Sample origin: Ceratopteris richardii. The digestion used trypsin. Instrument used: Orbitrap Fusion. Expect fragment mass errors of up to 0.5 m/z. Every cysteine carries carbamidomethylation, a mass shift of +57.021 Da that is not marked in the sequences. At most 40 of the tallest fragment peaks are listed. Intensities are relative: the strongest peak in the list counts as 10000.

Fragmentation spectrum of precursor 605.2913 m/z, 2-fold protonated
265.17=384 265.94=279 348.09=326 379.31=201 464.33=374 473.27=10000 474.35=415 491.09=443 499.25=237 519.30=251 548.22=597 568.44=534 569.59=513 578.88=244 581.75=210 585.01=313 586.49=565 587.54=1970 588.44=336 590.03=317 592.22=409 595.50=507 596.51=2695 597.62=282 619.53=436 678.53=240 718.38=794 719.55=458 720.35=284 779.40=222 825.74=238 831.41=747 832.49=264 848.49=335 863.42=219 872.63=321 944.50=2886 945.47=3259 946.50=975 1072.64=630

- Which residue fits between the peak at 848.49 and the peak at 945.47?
  The spacing comes out at 96.98. That corresponds to proline (P), residue mass 97.05.

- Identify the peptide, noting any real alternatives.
  YTPELSGDATR (almost certain, 99%)

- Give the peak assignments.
  473.27 -> b4-H2O or y9(2+) | 945.47 -> y9 | 596.51 -> precursor-H2O(2+) | 946.50 -> y9 13C | 831.41 -> y8-NH3 | 265.17 -> b2 | 848.49 -> y8 | 832.49 -> y8-NH3 13C | 519.30 -> y5 | 863.42 -> b8